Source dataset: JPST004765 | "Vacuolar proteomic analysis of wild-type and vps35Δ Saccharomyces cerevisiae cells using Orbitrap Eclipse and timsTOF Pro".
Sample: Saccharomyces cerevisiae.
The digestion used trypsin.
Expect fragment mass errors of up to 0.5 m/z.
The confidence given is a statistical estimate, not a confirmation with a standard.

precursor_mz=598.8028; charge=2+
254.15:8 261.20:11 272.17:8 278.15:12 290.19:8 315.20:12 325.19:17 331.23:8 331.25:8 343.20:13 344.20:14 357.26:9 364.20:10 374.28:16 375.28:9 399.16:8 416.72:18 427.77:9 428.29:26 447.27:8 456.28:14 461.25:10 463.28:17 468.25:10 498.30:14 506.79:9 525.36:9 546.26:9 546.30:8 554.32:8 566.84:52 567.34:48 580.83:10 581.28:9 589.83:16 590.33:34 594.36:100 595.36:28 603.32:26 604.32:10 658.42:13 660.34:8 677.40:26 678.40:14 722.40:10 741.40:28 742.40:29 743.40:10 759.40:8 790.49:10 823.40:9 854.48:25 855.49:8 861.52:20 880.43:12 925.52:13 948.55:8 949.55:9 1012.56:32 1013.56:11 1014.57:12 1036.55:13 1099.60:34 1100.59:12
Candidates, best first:
1. PSSALM(ox)GYGLGK (0.99)
Mods: oxidation on M6; Elemental formula: C52H85N13O17S; Explained intensity: 51%; Cleavages seen: 9 of 11; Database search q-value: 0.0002; Protein's organism: Saccharomyces cerevisiae; Neutral mass: 1195.591 Da; Residues whose order the peaks leave open: L10-K12
Interpreted peaks:
- y6, 594.36
- y11, 1099.60
- y10, 1012.56
- y6 isotope, 595.36
- y7, 741.40
- a5, 428.29
- b6, 603.32
- y8, 854.48
- b4-H2O, 325.19
- y9 2+, 463.28
- p-H2O 2+, 589.83
- y4, 374.28
- b5, 456.28
- b4, 343.20
- y9, 925.52
- a4, 315.20
- y11 isotope, 1100.59
- b9, 880.43
- y10 isotope, 1013.56
- b6 isotope, 604.32
- y8 2+, 427.77
- y4-NH3, 357.26
- y10 2+, 506.79
- b8, 823.40
- b7, 660.34
- b3, 272.17
- b3-H2O, 254.15
- y8 isotope, 855.49